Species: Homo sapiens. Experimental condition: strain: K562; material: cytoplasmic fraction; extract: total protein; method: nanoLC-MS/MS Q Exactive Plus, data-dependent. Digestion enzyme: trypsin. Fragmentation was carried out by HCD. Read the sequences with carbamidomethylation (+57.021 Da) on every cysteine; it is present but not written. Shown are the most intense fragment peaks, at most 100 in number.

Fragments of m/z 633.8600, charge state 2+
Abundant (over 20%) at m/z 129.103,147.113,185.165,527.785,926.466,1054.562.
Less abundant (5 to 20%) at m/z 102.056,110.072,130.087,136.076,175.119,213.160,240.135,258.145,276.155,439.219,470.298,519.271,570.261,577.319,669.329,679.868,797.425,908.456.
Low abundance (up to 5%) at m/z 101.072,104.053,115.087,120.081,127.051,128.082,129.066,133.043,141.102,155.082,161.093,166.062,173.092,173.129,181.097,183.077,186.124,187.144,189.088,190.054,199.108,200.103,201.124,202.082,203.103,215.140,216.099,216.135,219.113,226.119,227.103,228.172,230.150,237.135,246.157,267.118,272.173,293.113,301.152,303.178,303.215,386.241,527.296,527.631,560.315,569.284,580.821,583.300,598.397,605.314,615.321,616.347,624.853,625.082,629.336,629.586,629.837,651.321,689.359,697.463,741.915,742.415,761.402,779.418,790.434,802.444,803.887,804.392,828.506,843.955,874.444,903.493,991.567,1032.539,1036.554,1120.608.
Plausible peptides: {"LVKEKVMYEK": 0.99}
PTMs: none
Molecular formula: C58H99N13O16S
Calculated monoisotopic mass: 1265.7053 Da
Explained intensity: 71%
Bond coverage: 9 of 9
Observed mass: 1265.705 Da
Assignments: y1-H2O 129.10, y8++ 527.79, a2 185.17, y8 1054.56, y7 926.47, y1 147.11, y9++ 577.32, b2 213.16, y6 797.43, y1-NH3 130.09, y5 669.33, y2-H2O 258.15, y7-H2O 908.46, imm Y 136.08, y4 570.26, y8-NH3++ 519.27, y3 439.22, b4 470.30, imm E 102.06, y2 276.16, y6-H2O 779.42, b9 1120.61, b8 991.57, int(VK) 228.17, parent-H2O++ 624.85, b7 828.51, y8-H2O 1036.55, y5-H2O 651.32, int(YE) 293.11, b6 697.46, b5 598.40, int(KEK) 386.24, imm M 104.05